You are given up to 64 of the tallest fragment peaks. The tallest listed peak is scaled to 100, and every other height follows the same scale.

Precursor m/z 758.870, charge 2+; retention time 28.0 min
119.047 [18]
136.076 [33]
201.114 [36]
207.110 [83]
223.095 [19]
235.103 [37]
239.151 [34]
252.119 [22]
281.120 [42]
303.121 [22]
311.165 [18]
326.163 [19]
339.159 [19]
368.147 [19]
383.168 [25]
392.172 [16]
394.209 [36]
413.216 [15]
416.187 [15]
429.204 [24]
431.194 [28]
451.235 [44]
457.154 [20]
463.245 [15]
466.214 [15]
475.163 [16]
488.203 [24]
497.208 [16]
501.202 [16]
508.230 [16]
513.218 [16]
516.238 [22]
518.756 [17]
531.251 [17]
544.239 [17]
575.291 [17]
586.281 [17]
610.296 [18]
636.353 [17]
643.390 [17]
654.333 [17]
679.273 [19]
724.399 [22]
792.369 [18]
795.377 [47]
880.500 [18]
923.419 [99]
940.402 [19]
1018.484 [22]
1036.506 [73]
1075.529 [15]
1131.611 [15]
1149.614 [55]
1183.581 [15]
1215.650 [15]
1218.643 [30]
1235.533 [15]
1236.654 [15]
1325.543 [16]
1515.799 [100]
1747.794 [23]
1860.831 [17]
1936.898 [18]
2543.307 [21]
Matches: {"GPPAQGSEAQLISFD": 0.90}
Mods: none
Matched intensity: 31%
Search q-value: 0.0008
Protein's organism: Homo sapiens
Neutral mass: 1515.725 Da
Order not shown by the fragments: G1-Q5, G6-A9, F14-D15
Assignments:
281.120  y2
368.147  y3
394.209  internal PPAQ
416.187  internal SEAQ
451.235  b5
795.377  b9
923.419  b10
1018.484  b11-H2O
1036.506  b11
1131.611  b12-H2O
1149.614  b12
1218.643  b13-H2O
1236.654  b13

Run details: Species of origin: Homo sapiens. Experimental condition: run type: fraction series; strain: IHW09075; material: HLA-homozygous B lymphoblastoid cells; medium: RPMI with 15% fetal bovine serum and sodium pyruvate; extract: HLA-DQ-bound peptides (SPVL3 antibody affinity eluate); fraction: RP-HPLC fraction 22. Measurement was carried out with no protease digestion. These spectra were measured on TripleTOF 5600.